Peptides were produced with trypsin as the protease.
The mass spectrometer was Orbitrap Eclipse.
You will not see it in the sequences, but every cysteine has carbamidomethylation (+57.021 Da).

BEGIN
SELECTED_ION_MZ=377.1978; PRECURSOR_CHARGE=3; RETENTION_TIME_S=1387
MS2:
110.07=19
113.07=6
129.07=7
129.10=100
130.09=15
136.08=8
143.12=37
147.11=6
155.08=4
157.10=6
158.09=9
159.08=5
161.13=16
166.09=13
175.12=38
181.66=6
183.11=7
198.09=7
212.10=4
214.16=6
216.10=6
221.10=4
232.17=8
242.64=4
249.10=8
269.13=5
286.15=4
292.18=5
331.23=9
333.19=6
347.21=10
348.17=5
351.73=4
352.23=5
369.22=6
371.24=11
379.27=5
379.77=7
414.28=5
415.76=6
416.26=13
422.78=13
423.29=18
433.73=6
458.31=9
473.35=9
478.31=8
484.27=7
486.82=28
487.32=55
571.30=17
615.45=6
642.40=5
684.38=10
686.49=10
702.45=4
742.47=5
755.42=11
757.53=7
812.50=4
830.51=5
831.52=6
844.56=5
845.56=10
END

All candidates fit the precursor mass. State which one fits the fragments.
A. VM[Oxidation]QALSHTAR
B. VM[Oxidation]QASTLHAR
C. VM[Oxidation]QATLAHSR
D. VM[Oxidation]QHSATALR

A: VM[Oxidation]QALSHTAR.

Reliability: very strong
Interpreted peaks: 175.12 y1, 110.07 imm H, 571.30 y5, 755.42 y7, 347.21 y3, 684.38 y6, 158.09 y1-NH3, 183.11 b2-CH4SO, 484.27 y4, 433.73 y8-NH3++, 286.15 y5++, 242.64 y4++